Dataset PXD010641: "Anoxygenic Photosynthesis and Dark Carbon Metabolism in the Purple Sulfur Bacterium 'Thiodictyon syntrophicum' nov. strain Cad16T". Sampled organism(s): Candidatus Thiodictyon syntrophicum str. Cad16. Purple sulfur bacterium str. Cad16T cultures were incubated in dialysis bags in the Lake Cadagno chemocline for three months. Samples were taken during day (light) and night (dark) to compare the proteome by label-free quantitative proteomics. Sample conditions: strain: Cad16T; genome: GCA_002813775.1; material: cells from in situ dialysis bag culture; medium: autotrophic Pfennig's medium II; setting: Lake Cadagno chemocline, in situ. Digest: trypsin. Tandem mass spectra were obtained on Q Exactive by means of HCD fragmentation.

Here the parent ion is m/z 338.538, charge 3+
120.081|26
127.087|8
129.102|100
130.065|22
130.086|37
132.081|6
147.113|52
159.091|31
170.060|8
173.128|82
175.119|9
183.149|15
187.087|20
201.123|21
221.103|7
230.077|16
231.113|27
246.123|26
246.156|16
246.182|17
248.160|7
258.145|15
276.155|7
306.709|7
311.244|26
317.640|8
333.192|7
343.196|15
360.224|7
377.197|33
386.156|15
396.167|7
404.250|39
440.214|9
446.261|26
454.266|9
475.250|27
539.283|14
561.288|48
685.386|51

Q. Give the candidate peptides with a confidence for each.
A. SLKPIDNVK
Confidence: 99%

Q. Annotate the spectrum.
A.
  129.102 y1-H2O
  173.128 a2
  147.113 y1
  685.386 y6
  130.086 y1-NH3
  475.250 y4
  201.123 b2
  246.182 y2
  343.196 y6(2+)
  539.283 int(PIDNV)
  440.214 int(PIDN)
  454.266 int(KPID)
  360.224 y3